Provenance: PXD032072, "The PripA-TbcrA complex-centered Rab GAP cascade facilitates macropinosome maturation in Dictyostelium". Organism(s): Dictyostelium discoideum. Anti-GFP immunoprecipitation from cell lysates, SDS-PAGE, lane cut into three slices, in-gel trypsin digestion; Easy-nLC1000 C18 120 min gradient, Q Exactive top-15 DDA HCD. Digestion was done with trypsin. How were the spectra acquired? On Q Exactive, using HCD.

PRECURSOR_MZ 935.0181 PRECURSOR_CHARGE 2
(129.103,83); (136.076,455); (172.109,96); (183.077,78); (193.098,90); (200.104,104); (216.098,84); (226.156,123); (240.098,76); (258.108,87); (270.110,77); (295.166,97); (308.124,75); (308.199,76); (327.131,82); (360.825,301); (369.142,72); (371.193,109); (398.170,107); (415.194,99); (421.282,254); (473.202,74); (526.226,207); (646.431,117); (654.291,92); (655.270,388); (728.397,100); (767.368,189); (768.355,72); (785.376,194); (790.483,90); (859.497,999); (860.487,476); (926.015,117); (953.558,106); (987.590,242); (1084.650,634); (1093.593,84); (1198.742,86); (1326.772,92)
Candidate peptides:
- QASQQELPKPPILSGYL | 90%
Modified residues: none; Formula: C85H137N21O26; Calculated monoisotopic mass: 1868.0044 Da; Explained intensity: 78%; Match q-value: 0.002; Source protein: PH domain-containing protein DDB_G0275795 (DDB_G0275795, Q1ZXL0); Organism: Dictyostelium discoideum; Measured neutral mass: 1868.022 Da; Order not fixed by the main ion series: Q1-A2, S3-Q4, E6-L7, P10-G15, Y16-L17
Peak labels: 295.166 is y2+, 859.497 is y8+, 987.590 is y9+, 1084.650 is y10+, 1326.772 is y12+, 200.104 is b2+, 415.194 is b4+, 785.376 is b7+, 183.077 is b2-NH3+, 270.110 is b3-NH3+, 398.170 is b4-NH3+, 526.226 is b5-NH3+, 654.291 is b6-H2O+, 655.270 is b6-NH3+, 767.368 is b7-H2O+, 768.355 is b7-NH3+, 172.109 is a2+, 926.015 is p-H2O++, 216.098 is SQ internal, 226.156 is PK internal, 240.098 is QE-H2O internal, 258.108 is QE internal, 308.124 is SGY internal, 308.199 is PPI internal, 371.193 is QEL internal, 421.282 is PPIL internal, 473.202 is SQQE internal, 646.431 is PKPPIL internal, 136.076 is immonium Y